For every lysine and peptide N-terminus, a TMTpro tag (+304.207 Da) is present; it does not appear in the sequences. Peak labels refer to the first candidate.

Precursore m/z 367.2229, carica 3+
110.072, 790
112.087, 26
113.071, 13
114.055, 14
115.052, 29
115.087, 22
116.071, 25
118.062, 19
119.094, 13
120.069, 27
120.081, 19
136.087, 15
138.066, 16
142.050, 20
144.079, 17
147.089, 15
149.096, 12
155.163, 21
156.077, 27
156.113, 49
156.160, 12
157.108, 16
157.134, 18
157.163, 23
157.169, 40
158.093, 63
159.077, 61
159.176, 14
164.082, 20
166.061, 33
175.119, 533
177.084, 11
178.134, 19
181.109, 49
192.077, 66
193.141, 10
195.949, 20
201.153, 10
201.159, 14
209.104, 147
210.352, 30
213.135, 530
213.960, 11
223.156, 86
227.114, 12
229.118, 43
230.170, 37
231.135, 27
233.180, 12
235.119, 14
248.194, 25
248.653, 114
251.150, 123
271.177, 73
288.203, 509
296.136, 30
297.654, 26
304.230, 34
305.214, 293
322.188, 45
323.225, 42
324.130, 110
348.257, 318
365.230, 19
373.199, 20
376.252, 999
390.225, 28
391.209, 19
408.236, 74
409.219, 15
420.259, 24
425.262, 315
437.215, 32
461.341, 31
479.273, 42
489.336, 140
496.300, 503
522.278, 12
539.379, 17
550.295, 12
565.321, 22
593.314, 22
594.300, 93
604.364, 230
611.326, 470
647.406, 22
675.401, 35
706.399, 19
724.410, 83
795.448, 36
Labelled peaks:
376.252 → b1+
110.072 → H immonium
175.119 → y1+
213.135 → y3++
288.203 → y2+
496.300 → y4+
611.326 → y5+
348.257 → a1+
425.262 → y3+
305.214 → cleaved tag
604.364 → b3+
209.104 → int. AH
489.336 → b2+
251.150 → int. HL
248.653 → y4++
324.130 → int. N[+0.9840]AH
594.300 → y5-NH3+
223.156 → int. HL-CO
724.410 → y6+
408.236 → y3-NH3+
271.177 → y2-NH3+
158.093 → y1-NH3+
181.109 → int. AH-CO
322.188 → int. AHL
229.118 → int. LN[+0.9840]
479.273 → y4-NH3+
675.401 → b4+
437.215 → int. LN[+0.9840]AH
461.341 → a2+
112.087 → R-NH3 immonium
297.654 → y5-NH3++
647.406 → a4+
157.108 → y1-H2O+
Peptide candidates:
1. ALN[+0.9840]AHLR	almost certain, 99%
Modifications: deamidation on N3; Mass error: -0.1 ppm; Explained intensity: 84%; Cleavages seen: 6 of 6; Organism: Homo sapiens; Precursor neutral mass: 1098.647 Da

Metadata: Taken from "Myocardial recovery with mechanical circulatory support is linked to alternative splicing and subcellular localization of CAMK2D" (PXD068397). In terms of species, the sample is from Homo sapiens. Proteins were digested with trypsin. The measurements were made on Q Exactive HF-X. Multiply charged fragments may be listed at their singly charged m/z, since the data were charge-deconvoluted.